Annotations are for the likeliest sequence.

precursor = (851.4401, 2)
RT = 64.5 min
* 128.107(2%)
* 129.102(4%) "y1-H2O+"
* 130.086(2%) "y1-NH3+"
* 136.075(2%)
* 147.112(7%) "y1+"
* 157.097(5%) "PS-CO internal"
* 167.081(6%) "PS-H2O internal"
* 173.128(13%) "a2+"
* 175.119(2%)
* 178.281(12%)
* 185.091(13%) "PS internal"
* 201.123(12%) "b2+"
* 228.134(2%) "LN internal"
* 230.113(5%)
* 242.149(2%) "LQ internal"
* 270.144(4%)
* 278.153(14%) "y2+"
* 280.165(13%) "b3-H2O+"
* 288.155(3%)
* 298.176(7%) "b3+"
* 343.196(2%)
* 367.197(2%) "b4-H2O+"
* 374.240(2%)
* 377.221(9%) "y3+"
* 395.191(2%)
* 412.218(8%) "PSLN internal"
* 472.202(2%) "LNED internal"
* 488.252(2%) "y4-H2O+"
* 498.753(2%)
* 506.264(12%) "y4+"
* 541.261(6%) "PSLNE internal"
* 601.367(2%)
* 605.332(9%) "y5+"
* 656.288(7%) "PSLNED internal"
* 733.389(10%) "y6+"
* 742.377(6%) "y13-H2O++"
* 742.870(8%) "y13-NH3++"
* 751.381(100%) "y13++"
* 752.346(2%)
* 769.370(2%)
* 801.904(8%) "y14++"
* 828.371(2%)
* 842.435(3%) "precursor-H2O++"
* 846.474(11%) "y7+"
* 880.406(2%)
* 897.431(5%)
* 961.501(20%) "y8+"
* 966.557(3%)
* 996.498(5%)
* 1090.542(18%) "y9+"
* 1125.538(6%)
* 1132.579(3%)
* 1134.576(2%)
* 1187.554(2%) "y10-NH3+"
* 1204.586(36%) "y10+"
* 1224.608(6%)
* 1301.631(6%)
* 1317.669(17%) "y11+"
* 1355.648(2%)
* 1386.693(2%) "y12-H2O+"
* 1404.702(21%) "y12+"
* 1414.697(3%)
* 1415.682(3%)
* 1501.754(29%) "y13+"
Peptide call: VTPSLNEDLQVEVMK
Certainty: 0.99
Mods: none; Formula: C73H124N18O26S; Calculated mass: 1700.8655 Da; Intensity explained: 83%; Backbone bonds with an ion: 14 of 14; Protein: Brefeldin A-inhibited guanine nucleotide-exchange protein 3 (ARFGEF3, Q5TH69); Position in protein: 103-117; Protein's organism: Homo sapiens; Observed mass: 1700.866 Da; Residues the ladder does not order: none

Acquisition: Source species: Homo sapiens. Experimental condition: strain: U2OS; material: cells; genotype: overexpression of TMEM55B-GFP; extract: GFP immunoprecipitation, gel bands. For digestion, trypsin was used. The spectra come from Orbitrap Fusion Lumos, and fragmentation was by HCD.